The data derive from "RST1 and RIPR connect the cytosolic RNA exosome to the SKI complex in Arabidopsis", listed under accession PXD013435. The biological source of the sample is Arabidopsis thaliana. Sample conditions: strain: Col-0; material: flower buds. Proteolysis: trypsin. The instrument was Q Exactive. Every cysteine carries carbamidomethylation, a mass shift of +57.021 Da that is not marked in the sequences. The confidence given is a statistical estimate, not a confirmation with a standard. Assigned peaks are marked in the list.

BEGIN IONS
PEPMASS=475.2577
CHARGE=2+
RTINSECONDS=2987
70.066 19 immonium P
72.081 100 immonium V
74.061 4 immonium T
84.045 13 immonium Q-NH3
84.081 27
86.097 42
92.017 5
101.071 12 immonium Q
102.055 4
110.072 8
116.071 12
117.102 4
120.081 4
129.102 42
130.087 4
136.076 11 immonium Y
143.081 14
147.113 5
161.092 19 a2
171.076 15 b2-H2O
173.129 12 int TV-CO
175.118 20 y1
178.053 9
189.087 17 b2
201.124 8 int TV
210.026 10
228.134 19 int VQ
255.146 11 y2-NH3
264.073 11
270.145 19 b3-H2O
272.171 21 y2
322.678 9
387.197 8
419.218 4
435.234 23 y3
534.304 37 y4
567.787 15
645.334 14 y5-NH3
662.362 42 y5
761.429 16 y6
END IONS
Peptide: STVQVYPR [very high]
Modifications: none
Monoisotopic mass: 948.5029 Da
Precursor mass error: -2.1 ppm
Matched intensity: 66%
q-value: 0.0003
Neutral mass: 948.501 Da